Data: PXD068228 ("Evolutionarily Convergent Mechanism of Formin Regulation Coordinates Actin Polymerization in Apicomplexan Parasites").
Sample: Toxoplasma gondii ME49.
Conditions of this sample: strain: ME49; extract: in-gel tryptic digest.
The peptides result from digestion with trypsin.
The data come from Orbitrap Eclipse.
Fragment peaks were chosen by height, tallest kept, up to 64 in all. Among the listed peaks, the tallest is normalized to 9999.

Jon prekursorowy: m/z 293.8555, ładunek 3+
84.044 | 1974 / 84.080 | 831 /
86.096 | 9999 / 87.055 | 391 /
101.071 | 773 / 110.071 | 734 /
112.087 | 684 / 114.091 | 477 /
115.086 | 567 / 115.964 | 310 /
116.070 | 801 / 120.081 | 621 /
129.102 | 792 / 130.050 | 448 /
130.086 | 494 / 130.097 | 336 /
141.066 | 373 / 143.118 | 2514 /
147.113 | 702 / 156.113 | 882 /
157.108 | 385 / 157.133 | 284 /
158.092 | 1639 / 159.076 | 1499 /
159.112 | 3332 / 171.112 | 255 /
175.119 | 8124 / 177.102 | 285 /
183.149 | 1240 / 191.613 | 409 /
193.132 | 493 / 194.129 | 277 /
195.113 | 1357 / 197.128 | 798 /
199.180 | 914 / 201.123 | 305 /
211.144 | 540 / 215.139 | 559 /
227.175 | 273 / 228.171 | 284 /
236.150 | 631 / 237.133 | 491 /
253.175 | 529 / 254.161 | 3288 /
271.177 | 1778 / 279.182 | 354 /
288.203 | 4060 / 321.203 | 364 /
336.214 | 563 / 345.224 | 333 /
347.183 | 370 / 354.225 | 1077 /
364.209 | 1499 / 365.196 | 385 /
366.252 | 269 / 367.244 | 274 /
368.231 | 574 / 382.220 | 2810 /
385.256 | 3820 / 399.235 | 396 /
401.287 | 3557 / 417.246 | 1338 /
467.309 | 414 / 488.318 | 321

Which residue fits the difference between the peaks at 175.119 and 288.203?
gap=113.084; residue=leucine or isoleucine (L/I); residue mass=113.084

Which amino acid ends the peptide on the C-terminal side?
Arginine (R).

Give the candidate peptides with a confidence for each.
RPQIPLR (0.98)

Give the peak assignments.
* 84.044 = Imm-Q-NH3
* 86.096 = Imm-L/I
* 101.071 = Imm-Q
* 112.087 = Imm-R-NH3
* 157.108 = y1-H2O
* 158.092 = y1-NH3
* 175.119 = y1
* 183.149 = int IP-CO
* 191.613 = b3(2+)
* 193.132 = y3(2+)
* 211.144 = int IP
* 236.150 = b2-H2O
* 237.133 = b2-NH3
* 254.161 = b2
* 271.177 = y2-NH3
* 288.203 = y2
* 354.225 = a3
* 364.209 = b3-H2O
* 365.196 = b3-NH3
* 367.244 = y3-H2O
* 368.231 = y3-NH3
* 382.220 = b3
* 385.256 = y3

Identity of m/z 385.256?
You are looking at y3 at m/z 385.256, which corresponds to the last 3 residues (PLR), charge 1+.

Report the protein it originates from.
Glutathione s-transferase, n-terminal domain containing protein (TGME49_306030, A0A125YIG5), residues 81 to 87.